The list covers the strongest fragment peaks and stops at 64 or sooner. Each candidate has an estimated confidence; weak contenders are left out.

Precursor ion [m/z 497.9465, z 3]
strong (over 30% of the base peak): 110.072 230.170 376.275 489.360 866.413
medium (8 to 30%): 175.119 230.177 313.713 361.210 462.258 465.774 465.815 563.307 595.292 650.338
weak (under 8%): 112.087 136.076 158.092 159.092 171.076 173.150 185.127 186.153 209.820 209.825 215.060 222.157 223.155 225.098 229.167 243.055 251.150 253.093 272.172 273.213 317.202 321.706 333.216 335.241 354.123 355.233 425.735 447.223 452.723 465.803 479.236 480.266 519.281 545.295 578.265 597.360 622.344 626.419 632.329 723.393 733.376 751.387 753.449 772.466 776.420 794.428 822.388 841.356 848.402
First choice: [TMT6plex]-MTTSTDHLK[TMT6plex] (0.99)
Chemical formula: C58[13C]8H112N14[15N]2O20S; Monoisotopic mass: 1490.8169 Da; Precursor error: +0.5 ppm; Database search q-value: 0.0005; Source protein: Integrin alpha-1 (ITGA1, P56199); Protein positions: 1047-1055; Species: Homo sapiens; Measured neutral mass: 1490.818 Da; Order taken from the database: none
Ions assigned:
110.072 immonium H
223.155 int. HL-CO
225.098 int. DH-CO
230.170 tag ion
251.150 int. HL
253.093 int. DH
313.713 y3^2
333.216 a1
361.210 b1
376.275 y1
462.258 b2
489.360 y2
545.295 b3-H2O
563.307 b3
622.344 a4
626.419 y3
632.329 b4-H2O
650.338 b4
723.393 a5
733.376 b5-H2O
751.387 b5
848.402 b6-H2O
866.413 b6

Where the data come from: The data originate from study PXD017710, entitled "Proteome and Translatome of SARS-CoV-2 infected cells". Species of origin: Homo sapiens. Protein cleavage by trypsin. The peptide ions were fragmented by HCD; the mass spectrometer was Q Exactive HF.